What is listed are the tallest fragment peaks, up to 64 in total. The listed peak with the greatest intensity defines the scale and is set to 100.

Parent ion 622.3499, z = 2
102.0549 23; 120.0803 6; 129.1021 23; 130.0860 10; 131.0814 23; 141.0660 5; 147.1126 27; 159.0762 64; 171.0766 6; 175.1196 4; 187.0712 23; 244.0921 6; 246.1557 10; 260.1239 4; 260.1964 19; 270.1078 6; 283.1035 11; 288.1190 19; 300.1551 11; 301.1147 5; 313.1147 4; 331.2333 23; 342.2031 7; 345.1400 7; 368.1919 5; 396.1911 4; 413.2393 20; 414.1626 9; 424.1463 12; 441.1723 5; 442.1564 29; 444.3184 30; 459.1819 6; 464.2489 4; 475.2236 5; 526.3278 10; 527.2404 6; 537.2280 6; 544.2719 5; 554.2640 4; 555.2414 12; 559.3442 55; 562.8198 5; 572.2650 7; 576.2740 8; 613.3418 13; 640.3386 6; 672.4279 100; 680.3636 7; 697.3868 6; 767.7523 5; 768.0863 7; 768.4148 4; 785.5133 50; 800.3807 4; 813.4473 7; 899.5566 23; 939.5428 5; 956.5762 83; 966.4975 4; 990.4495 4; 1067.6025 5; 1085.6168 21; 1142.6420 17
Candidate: TGEGNLLDLAIK
Posterior probability: 99%
Other contenders: none close
Molecular formula: C54H94N14O19
Mass error: +2.6 ppm
Intensity explained: 84%
Backbone bonds with an ion: 11 of 11
Protein: methylmalonyl-CoA mutase (Amuc_1983, B2UNS8)
Protein's organism: Akkermansia muciniphila
Measured neutral mass: 1242.685 Da
Order taken from the database: none
Matched peaks: 102.0549 imm. E, 129.1021 y1-H2O, 130.0860 y1-NH3, 131.0814 a2, 141.0660 b2-H2O, 147.1126 y1, 159.0762 b2, 187.0712 GE internal, 244.0921 GEG internal, 260.1239 a3, 260.1964 y2, 270.1078 b3-H2O, 283.1035 EGN-H2O internal, 288.1190 b3, 300.1551 DLA internal, 301.1147 EGN internal, 331.2333 y3, 342.2031 LLD internal, 345.1400 b4, 413.2393 LDLA internal, 441.1723 b5-H2O, 442.1564 b5-NH3, 444.3184 y4, 459.1819 b5, 544.2719 a6, 555.2414 b6-NH3, 559.3442 y5, 562.8198 y11-H2O 2+, 572.2650 b6, 613.3418 prec-H2O 2+, 672.4279 y6, 785.5133 y7, 800.3807 b8, 899.5566 y8, 939.5428 y9-NH3, 956.5762 y9, 1067.6025 y10-H2O, 1085.6168 y10, 1142.6420 y11

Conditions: Derived from Akkermansia muciniphila ATCC BAA-835. Recorded for this sample: strain: MucT (ATCC BAA-835); material: cells; medium: basal medium; treatment: vehicle control; time: 21 h. The peptides come from proteins digested with trypsin. The measurements used Orbitrap Exploris 480 as the mass spectrometer and HCD for fragmentation.